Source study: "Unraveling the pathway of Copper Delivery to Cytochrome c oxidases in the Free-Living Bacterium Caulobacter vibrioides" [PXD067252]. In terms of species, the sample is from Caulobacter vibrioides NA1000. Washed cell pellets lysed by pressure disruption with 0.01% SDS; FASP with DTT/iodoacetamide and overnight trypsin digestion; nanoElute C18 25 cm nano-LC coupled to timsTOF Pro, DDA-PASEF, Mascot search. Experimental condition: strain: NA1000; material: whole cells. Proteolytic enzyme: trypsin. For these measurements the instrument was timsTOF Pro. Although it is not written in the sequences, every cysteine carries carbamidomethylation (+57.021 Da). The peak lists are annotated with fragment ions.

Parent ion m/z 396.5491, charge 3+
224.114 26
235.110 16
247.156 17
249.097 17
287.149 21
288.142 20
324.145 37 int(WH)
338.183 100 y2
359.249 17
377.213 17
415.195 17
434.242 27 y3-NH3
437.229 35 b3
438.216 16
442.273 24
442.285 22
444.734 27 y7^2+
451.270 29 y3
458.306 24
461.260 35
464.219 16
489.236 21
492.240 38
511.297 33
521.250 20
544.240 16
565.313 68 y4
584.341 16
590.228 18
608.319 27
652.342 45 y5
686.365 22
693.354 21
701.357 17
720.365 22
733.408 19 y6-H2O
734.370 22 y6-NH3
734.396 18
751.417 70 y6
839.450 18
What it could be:
1. LWHVSNIYR: very high, 99%
Formula: C56H82N16O13
Calculated monoisotopic mass: 1186.6247 Da
Error: +0.6 ppm
Bonds covered: 6 of 8
Source protein: Acetylornithine aminotransferase 2 (argD2, Q9A652)
Position in protein: 71-79
Protein's organism: Caulobacter vibrioides
Observed mass: 1186.625 Da
Order not fixed by the main ion series: L1-W2, Y8-R9